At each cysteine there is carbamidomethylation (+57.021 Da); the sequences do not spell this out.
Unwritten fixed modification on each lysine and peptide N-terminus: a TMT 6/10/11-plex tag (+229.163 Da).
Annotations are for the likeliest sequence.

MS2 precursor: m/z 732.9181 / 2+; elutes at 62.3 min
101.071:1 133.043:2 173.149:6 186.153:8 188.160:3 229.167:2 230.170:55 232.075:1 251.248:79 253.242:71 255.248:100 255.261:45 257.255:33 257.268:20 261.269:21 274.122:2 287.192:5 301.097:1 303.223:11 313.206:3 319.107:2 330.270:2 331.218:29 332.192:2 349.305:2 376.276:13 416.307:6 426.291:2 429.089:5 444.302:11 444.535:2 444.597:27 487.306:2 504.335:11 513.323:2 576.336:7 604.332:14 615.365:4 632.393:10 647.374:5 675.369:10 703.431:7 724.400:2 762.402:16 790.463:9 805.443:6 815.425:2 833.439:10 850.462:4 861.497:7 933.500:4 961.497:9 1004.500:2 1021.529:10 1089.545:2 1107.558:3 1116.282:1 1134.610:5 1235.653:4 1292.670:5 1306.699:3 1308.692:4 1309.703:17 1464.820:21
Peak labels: 376.28 -> y1, 504.34 -> y2, 632.39 -> y3, 703.43 -> y4, 790.46 -> y5, 861.50 -> y6, 1021.53 -> y7, 1134.61 -> y8, 331.22 -> b1, 444.30 -> b2, 604.33 -> b3, 675.37 -> b4, 762.40 -> b5, 833.44 -> b6, 961.50 -> b7, 487.31 -> y2-NH3, 615.37 -> y3-NH3, 1004.50 -> y7-NH3, 426.29 -> b2-H2O, 815.43 -> b6-H2O, 303.22 -> a1, 416.31 -> a2, 576.34 -> a3, 647.37 -> a4, 805.44 -> a6, 933.50 -> a7, 724.40 -> precursor-NH3^2+, 1464.82 -> precursor, 301.10 -> int CAS-H2O, 319.11 -> int CAS, 101.07 -> imm. Q, 133.04 -> imm. C(cam), 230.17 -> cleaved tag
What it could be:
1) TICASAQQK, probability 0.99
Formula: C56[13C]8H111N15[15N]2O19S
Theoretical neutral mass: 1463.8172 Da
Matched intensity: 39%
Cleavages seen: 8 of 8
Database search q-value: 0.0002
From protein: Alpha glucosidase 2 (A0A3Q2D1K1)
Location: 593-601
Organism: Cyprinodon variegatus
Order taken from the database: none

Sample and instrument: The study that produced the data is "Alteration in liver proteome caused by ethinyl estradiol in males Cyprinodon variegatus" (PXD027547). The specimen is from Cyprinodon variegatus. The study asks how the synthetic estrogen ethinyl estradiol changes the liver proteome of adult male sheepshead minnow. Fish were exposed to 100 ng/L ethinyl estradiol or a DMSO solvent control for 7 days. Five pools per treatment, each of three fish, were labelled in one TMT10-plex set and split into 8 fractions. Sample details: run type: fraction series; material: liver; sex: male; TMT mix: 5 ethinyl estradiol 100 ng/L pools and 5 solvent control (DMSO) pools; time: 7 days exposure. Peptides were generated by digestion with trypsin. For these measurements the instrument was LTQ Orbitrap Elite.